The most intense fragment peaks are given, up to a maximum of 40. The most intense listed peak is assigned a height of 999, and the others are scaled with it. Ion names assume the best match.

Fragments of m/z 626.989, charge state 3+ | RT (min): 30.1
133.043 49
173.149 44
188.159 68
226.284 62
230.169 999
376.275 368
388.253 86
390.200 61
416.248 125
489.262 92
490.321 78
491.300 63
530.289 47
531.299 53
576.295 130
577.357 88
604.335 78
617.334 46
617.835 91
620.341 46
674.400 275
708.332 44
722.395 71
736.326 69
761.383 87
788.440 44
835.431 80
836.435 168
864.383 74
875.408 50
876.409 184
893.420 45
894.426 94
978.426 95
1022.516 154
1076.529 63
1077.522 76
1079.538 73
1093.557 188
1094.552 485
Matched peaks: y1 376.28, y2 490.32, y3 577.36, y4 674.40, y5 788.44, b1 390.20, b2 489.26, b3 576.30, b4 736.33, b5 864.38, b6 978.43, a4 708.33, imm C(cam) 133.04, cleaved tag 230.17
Candidate peptides:
  (tmt)-C(cam)VSC(cam)QNLNPSNK(tmt) | 99%
PTMs: a TMT 6/10/11-plex tag on the N-terminus, carbamidomethylation on C1, carbamidomethylation on C4 and a TMT 6/10/11-plex tag on K12 | Chemical formula: C71[13C]8H133N21[15N]2O25S2 | Calculated mass: 1877.9493 Da | Matched intensity: 48% | Backbone bonds with an ion: 11 of 11 | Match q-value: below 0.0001 | Source protein: E3 SUMO-protein ligase RanBP2 (RANBP2, P49792) | Species: Homo sapiens | Neutral mass: 1877.945 Da | Stretches of unproven order: none

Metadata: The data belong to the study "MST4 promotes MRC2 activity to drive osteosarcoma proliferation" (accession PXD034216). The sample originates from Homo sapiens. Sample details: strain: SaOS-2; material: osteosarcoma cells; tmt mix: MST4 overexpression and empty vector control, three replicates each. The digesting enzyme was trypsin. Peptides were fragmented with HCD and the spectra were recorded on Orbitrap Fusion.